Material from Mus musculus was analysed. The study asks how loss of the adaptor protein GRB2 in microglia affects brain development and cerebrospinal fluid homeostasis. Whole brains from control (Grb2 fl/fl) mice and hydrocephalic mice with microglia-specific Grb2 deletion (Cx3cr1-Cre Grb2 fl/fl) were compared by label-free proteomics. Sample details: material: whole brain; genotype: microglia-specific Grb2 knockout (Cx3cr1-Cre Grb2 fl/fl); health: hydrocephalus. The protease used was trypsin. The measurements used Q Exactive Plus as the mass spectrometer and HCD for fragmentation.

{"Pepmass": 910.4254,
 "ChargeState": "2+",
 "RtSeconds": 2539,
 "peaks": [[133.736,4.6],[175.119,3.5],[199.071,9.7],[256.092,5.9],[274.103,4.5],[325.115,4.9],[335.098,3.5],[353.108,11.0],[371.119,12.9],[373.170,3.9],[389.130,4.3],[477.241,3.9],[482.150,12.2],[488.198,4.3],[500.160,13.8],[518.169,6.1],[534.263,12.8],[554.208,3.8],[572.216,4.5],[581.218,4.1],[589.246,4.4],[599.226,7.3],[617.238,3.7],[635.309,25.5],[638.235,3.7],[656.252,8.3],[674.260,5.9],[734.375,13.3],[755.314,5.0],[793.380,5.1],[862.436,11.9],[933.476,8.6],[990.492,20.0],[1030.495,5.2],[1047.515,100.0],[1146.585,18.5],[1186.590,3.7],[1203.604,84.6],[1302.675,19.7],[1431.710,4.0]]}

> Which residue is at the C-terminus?
R, that is, arginine.

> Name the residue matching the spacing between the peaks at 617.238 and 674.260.
The residue mass of glycine (G) is 57.021, which matches the gap of 57.022.

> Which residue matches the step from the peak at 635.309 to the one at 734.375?
Taking the difference yields 99.066, in agreement with valine (V), residue mass 99.068.

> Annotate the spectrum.
y1 +R (175.119) | y4 +SNT (477.241) | y5 +G (534.263) | y6 +T (635.309) | y7 +V (734.375) | y8 +Q (862.436) | y9 +A (933.476) | y10 +G (990.492) | y11 +G (1047.515) | y12 +V (1146.585) | y13 +G (1203.604) | y14 +V (1302.675) | y15 +E (1431.710) | b4 (389.130) | b5 +E (518.169) | b6 +V (617.238) | b7 +G (674.260) | y11-NH3 (1030.495) | y13-NH3 (1186.590) | b4-H2O (371.119) | b5-H2O (500.160) | b6-H2O (599.226) | b7-H2O (656.252) | b8-H2O (755.314) | a3 (274.103) | a6 (589.246) | GSEV internal (373.170)

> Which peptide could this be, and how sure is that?
EDGSEVGVGGAQVTGSNTR
Est. probability: 99%